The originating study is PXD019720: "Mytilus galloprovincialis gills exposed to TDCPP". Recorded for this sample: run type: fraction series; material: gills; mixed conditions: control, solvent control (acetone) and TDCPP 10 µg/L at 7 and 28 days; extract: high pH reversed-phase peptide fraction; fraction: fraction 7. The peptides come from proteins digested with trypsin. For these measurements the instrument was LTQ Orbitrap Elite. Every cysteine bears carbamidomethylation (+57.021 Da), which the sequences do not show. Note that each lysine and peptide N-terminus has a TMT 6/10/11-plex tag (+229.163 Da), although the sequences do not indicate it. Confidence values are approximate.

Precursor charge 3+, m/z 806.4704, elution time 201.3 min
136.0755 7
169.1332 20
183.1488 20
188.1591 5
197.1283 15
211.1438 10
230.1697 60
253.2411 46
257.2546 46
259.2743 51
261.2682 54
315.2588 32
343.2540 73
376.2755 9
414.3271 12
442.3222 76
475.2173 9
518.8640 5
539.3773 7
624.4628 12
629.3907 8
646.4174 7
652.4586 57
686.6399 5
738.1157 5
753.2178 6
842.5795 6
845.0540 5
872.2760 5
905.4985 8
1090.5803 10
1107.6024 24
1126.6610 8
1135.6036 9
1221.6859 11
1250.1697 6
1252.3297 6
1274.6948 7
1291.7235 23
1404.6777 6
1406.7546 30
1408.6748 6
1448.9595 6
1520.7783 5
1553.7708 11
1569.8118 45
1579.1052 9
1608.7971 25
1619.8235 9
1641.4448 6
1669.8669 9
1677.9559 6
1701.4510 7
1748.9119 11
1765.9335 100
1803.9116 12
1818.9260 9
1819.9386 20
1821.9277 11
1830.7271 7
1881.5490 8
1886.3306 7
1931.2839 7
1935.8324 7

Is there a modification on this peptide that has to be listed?
No, none.

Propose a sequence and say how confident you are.
LVPIPVYDALNAFENRK
ID confidence: confident, 99%

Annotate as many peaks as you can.
- y1, 376.2755
- y3, 646.4174
- y7, 1107.6024
- y9, 1291.7235
- y10, 1406.7546
- y11, 1569.8118
- y13, 1765.9335
- b1, 343.2540
- b2, 442.3222
- b3, 539.3773
- b4, 652.4586
- b8, 1126.6610
- y3-NH3, 629.3907
- y5-NH3, 905.4985
- y7-NH3, 1090.5803
- y9-NH3, 1274.6948
- y13-NH3, 1748.9119
- a1, 315.2588
- a2, 414.3271
- a4, 624.4628
- internal-VP-CO, 169.1332
- internal-PI-CO, 183.1488
- internal-VP, 197.1283
- internal-PI, 211.1438
- internal-PVYD, 475.2173
- imm(Y), 136.0755
- cleaved tag, 230.1697

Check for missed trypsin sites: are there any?
No cut occurred after R16, so the count is 1.

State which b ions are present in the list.
b1, b2, b3, b4 and b8.

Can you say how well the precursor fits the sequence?
Expected m/z 806.4701; deviation +0.4 ppm.

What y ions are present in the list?
y1, y3, y7, y9, y10, y11 and y13.